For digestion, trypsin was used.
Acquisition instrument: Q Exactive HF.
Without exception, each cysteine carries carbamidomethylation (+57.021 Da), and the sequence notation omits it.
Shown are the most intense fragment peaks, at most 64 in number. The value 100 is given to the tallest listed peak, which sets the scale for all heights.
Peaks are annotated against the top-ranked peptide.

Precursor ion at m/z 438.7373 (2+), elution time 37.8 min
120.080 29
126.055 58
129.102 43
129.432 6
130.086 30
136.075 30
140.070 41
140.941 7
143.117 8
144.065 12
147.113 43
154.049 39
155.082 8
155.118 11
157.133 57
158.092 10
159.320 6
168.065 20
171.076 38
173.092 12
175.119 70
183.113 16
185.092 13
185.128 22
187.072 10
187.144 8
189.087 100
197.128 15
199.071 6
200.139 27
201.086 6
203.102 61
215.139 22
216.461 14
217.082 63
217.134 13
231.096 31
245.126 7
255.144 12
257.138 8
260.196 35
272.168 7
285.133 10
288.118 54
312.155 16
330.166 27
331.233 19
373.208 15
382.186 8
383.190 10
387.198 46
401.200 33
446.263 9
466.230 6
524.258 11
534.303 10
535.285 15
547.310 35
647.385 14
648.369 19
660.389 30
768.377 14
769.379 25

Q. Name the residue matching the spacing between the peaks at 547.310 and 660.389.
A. Observed 113.079, residue mass 113.084, matched to leucine or isoleucine (L/I).

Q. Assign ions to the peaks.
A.
y1-H2O: 129.102
y1-NH3: 130.086
y1: 147.113
a2: 189.087
b2-H2O: 199.071
b2: 217.082
y2: 260.196
internal-TDA: 288.118
b3-H2O: 312.155
b3: 330.166
y3: 331.233
internal-LTDA: 401.200
y4: 446.263
y5: 547.310
y6: 660.389

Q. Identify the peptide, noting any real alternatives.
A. SELTDALK (confidence 0.99)

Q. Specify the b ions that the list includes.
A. b2 and b3.

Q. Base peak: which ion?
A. Ion a2 is the peak at m/z 189.087: the first 2 residues (SE), charge 1+, minus CO.

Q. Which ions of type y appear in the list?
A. y1, y2, y3, y4, y5 and y6.